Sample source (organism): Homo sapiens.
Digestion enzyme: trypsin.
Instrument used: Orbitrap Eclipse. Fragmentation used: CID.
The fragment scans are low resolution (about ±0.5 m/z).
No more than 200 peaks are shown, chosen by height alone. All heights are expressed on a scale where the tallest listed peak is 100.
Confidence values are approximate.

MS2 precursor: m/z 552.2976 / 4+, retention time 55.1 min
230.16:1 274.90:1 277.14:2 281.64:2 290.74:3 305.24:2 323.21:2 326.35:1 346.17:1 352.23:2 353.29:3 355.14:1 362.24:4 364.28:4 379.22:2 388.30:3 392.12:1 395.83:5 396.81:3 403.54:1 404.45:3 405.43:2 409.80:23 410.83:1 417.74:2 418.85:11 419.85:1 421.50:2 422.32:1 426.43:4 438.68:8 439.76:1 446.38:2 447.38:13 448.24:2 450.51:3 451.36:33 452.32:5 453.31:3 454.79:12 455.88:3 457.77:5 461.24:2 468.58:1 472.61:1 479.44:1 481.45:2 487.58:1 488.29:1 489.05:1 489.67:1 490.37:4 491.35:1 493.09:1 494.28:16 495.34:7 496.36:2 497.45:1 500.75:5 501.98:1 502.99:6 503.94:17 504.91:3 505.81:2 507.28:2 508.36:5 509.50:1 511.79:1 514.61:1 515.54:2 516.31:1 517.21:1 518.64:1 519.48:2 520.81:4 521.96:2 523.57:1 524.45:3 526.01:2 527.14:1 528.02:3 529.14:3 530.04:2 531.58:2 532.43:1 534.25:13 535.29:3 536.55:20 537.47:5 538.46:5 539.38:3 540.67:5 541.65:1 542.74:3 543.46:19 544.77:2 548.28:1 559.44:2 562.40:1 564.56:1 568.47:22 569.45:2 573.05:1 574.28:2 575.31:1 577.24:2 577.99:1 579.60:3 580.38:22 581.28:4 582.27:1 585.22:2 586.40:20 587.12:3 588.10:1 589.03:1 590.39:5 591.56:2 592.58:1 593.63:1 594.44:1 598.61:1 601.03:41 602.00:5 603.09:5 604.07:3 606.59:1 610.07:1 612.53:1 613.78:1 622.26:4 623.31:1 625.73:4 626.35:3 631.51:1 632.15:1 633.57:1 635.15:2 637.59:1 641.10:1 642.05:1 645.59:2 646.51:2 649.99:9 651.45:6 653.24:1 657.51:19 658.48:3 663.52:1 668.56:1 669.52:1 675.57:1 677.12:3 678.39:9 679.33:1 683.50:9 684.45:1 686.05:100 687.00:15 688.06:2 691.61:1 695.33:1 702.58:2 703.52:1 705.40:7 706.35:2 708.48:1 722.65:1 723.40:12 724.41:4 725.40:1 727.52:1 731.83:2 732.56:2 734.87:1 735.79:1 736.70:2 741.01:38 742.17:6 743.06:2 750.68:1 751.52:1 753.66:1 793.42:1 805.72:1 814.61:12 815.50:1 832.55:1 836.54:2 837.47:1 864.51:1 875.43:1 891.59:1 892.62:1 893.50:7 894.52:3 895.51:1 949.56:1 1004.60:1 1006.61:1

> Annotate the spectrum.
454.79  y5^2
536.55  y6^2 +Y
601.03  y7^2 +E
657.51  y8^2 +I
438.68  y8^3
686.05  y9^2 +G
622.26  b3 +[TMTpro]-AMD
723.40  b4 +T
836.54  b5 +L
418.85  b5^2
893.50  b6 +G
447.38  b6^2
503.94  b7^2 +I
568.47  b8^2 +E
649.99  b9^2 +Y
678.39  b10^2 +G
623.31  b3 M+1
724.41  b4 M+1
837.47  b5 M+1
894.52  b6 M+1

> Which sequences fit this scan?
[TMTpro]-AMDTLGIEYGDK[TMTpro]ER
Confidence: 99%
Also possible: nothing close

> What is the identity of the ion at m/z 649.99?
m/z 649.99 is labelled b9^2, which refers to the first 9 residues (AMDTLGIEY), charge 2+.

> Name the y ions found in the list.
y5, y6, y7, y8 and y9.

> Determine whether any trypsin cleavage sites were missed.
1 missed, following K12.